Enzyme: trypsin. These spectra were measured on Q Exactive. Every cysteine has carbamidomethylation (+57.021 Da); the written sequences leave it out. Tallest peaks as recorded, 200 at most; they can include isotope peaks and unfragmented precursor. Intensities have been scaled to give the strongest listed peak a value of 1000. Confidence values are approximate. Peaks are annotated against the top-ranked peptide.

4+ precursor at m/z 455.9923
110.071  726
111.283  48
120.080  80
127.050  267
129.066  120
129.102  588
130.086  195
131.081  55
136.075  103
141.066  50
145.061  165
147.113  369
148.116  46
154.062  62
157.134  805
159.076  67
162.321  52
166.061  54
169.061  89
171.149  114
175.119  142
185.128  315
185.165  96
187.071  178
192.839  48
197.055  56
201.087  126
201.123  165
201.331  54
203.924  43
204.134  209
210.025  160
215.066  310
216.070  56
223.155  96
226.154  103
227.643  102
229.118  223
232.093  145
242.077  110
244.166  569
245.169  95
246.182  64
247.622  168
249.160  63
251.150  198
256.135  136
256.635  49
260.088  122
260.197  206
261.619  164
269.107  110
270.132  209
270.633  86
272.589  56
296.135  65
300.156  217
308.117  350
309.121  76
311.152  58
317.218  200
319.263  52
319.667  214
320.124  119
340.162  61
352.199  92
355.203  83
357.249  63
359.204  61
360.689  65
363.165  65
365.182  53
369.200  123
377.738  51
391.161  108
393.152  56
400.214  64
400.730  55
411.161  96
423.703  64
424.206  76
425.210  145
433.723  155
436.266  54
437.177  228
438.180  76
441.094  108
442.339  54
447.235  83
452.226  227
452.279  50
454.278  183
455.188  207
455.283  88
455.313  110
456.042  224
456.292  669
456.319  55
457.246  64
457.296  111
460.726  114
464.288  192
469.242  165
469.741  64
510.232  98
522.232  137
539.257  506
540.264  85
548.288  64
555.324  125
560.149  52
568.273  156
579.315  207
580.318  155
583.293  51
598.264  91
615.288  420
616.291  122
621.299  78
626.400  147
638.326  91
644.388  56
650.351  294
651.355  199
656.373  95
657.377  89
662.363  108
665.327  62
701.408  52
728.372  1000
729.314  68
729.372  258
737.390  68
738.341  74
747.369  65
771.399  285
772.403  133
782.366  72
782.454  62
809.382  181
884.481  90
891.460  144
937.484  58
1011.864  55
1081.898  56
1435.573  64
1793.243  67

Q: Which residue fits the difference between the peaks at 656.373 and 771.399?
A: They sit 115.026 apart, and that matches aspartate (D) (residue mass 115.027).

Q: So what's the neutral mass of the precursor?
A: The neutral mass is 1819.940 Da, from (m/z − 1.00728) × 4.

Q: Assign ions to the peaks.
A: 147.113 = y1 +K; 204.134 = y2 +G; 317.218 = y3 +I; 454.278 = y4 +H; 227.643 = y4²⁺; 555.324 = y5 +T; 656.373 = y6 +T; 771.399 = y7 +D; 884.481 = y8 +L; 539.257 = b5; 270.132 = b5²⁺; 638.326 = b6 +V; 319.667 = b6²⁺; 737.390 = b7 +V; 369.200 = b7²⁺; 433.723 = b8²⁺ +E; 469.242 = b9²⁺ +A; 583.293 = b11²⁺ +LD; 129.102 = y1-H2O; 130.086 = y1-NH3; 436.266 = y4-H2O; 522.232 = b5-NH3; 261.619 = b5-NH3²⁺; 621.299 = b6-NH3; 311.152 = b6-NH3²⁺; 360.689 = b7-NH3²⁺; 425.210 = b8-NH3²⁺; 460.726 = b9-NH3²⁺; 296.135 = int(GTH); 300.156 = int(VEA); 340.162 = int(TTH); 352.199 = int(THI); 411.161 = int(DGTH); 455.188 = int(DTTH); 110.071 = imm H; 148.116 = y1 13C; 270.633 = b5²⁺ 13C; 455.283 = y4 13C; 469.741 = b9²⁺ 13C; 540.264 = b5 13C; 772.403 = y7 13C

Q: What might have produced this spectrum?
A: KDGTHVVEALDTTHIGK
Estimated confidence: high
Next best: none close